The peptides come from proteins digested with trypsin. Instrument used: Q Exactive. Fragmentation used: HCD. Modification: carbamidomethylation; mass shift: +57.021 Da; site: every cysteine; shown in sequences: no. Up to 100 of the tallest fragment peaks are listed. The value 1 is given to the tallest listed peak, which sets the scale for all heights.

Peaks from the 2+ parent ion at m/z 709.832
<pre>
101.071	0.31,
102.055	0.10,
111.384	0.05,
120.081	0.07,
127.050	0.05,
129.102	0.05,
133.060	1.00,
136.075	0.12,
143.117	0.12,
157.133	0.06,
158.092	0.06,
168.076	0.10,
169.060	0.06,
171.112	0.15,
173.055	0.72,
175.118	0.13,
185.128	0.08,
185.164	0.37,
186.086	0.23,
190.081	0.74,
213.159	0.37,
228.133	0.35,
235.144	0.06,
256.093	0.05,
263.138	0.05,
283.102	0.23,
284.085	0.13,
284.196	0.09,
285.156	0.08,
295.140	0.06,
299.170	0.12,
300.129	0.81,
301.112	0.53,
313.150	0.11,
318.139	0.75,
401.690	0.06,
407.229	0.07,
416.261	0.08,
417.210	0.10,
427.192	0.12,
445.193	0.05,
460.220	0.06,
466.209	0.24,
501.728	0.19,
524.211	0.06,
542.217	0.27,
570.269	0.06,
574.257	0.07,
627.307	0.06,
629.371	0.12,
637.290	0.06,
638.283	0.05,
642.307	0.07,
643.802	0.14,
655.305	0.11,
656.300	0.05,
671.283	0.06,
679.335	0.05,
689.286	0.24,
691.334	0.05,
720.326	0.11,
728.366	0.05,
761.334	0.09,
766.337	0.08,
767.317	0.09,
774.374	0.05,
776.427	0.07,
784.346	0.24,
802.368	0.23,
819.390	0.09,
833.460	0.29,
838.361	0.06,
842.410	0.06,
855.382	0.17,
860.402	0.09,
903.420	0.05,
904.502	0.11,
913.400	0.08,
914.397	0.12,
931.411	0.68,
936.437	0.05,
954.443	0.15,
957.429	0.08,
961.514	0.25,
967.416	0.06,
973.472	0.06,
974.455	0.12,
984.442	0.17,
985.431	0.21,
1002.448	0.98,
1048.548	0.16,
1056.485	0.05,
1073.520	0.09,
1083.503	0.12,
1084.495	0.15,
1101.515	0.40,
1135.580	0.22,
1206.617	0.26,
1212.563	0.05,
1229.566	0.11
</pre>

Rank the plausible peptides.
FPSQNDLEAVQGN
Confidence: 95%
Lower-ranked matches: PFSQNDLEAVQGN, probability 5%
The order of two neighbouring residues is in doubt.

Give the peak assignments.
101.071 -> imm. Q, 102.055 -> imm. E, 120.081 -> imm. F, 133.060 -> y1, 143.117 -> internal AV-CO, 158.092 -> internal QG-CO, 171.112 -> internal AV, 173.055 -> y2-NH3, 186.086 -> internal QG, 190.081 -> y2, 228.133 -> internal VQ, 285.156 -> internal VQG, 295.140 -> internal PSQ-H2O, 299.170 -> internal AVQ, 300.129 -> y3-H2O, 301.112 -> y3-NH3, 313.150 -> internal PSQ, 318.139 -> y3, 417.210 -> y4, 427.192 -> internal PSQN, 460.220 -> b4, 542.217 -> internal PSQND, 574.257 -> b5, 655.305 -> internal PSQNDL, 689.286 -> b6, 774.374 -> a7, 802.368 -> b7, 903.420 -> a8, 913.400 -> b8-H2O, 931.411 -> b8, 974.455 -> a9, 984.442 -> b9-H2O, 1002.448 -> b9, 1073.520 -> a10, 1083.503 -> b10-H2O, 1084.495 -> b10-NH3, 1101.515 -> b10, 1229.566 -> b11

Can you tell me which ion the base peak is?
The peak at m/z 133.060 is assigned to y1, which represents the last residue (N), charge 1+.

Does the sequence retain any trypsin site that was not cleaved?
Count: 0.

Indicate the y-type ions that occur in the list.
y1, y2, y3 and y4.